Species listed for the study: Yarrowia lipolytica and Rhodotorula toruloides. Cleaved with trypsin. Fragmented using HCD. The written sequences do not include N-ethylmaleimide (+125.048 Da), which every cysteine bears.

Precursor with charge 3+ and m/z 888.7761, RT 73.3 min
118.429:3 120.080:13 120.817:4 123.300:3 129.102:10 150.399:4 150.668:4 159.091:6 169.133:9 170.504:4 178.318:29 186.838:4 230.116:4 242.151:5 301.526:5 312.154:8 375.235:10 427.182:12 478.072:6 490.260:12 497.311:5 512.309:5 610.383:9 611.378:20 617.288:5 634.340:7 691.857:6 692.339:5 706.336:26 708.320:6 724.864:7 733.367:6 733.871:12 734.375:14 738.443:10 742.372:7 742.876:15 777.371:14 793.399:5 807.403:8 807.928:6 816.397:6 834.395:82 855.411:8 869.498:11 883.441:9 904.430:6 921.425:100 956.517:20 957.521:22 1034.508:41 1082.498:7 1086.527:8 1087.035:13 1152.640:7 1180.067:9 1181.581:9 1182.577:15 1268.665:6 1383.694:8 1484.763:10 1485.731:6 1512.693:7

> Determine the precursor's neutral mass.
2663.306 Da [(m/z − 1.00728) × 3].

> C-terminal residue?
Arginine (R).

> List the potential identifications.
KPVTALQMSPVDDTFLSGATDDTVR
Conf.: firm

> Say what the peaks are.
imm. F 120.08, LQ internal 242.15, PVD internal 312.15, y3 375.24, PVDD internal 427.18, y4 490.26, b5 497.31, b6 610.38, b12++ 634.34, b13++ 691.86, y6 706.34, b14-H2O++ 733.37, b14-NH3++ 733.87, b14-NH3++ M+1 734.38, b7 738.44, b14++ 742.37, y7 777.37, b15-NH3++ 807.40, y8-H2O 816.40, y8 834.40, b8 869.50, y9 921.43, b9 956.52, b9 M+1 957.52, y10 1034.51, b11 1152.64, y11 1181.58, y14 1512.69

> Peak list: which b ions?
b5, b6, b7, b8, b9, b11, b12, b13 and b14.

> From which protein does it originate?
WD repeat protein 82 (Rt10032_c14g5364, A0A511KLY6, Rhodotorula toruloides), residues 132 to 156 (shared; other genes: 2).